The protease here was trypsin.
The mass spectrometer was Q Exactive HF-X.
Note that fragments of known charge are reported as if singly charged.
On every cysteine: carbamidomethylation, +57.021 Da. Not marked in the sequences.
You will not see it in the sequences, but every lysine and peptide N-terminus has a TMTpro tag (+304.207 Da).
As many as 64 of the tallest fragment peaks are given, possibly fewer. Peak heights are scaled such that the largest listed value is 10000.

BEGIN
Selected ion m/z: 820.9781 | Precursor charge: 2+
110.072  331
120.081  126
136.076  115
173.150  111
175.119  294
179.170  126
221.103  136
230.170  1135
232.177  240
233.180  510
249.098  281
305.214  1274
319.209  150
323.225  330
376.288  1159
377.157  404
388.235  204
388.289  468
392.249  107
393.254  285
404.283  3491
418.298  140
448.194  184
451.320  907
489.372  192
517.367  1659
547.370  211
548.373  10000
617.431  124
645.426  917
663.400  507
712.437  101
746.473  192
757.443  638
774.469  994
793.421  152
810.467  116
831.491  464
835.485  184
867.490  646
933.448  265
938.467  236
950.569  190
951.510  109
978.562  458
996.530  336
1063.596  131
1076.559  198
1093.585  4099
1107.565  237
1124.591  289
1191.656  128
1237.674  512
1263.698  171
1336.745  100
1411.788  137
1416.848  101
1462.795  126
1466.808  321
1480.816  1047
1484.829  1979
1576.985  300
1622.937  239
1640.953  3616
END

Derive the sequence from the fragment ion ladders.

The precursor appears at m/z 820.9781 with charge 2+; its neutral mass is 1639.942 Da.

y series read C-terminus first; origin at water plus a proton (19.018):
y1 451.320: +432.302 = K(+304.21)
y2 548.373: +97.053 = P
y3 663.400: +115.027 = D
y4 810.467: +147.067 = F
y5 867.490: +57.023 = G
y6 996.530: +129.040 = E
y7 1124.591: +128.061 = Q
y8 1237.674: +113.083 = L/I
MH+ minus the last y ion: 403.27 = V with the terminal +304.21

b series from the N-terminal end, starting value H+ (1.007):
b1 404.283: +403.276 = V with the terminal +304.21
b2 517.367: +113.084 = L/I
b3 645.426: +128.059 = Q
b4 774.469: +129.043 = E
b5 831.491: +57.022 = G
b6 978.562: +147.071 = F
b7 1093.585: +115.023 = D
Subtracting water and the last b ion from MH+: 529.35 = a gap consistent with K(+304.21) + P

The matched peptide is VIQEGFDPK, calculated mass 1639.943 Da. Telling L from I takes more than these masses.

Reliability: high
Annotated peaks: y2 at 548.373; b7 at 1093.585; p at 1640.953; b1 at 404.283; b2 at 517.367; cleaved tag at 305.214; a1 at 376.288; b4 at 774.469; b3 at 645.426; y1 at 451.320; y5 at 867.490; b4-NH3 at 757.443; y8 at 1237.674; y3 at 663.400; b5 at 831.491; b6 at 978.562; y6 at 996.530; y7 at 1124.591; y7-NH3 at 1107.565; b7-NH3 at 1076.559; a2 at 489.372; a4 at 746.473; a6 at 950.569; imm. F at 120.081; a3 at 617.431; y4 at 810.467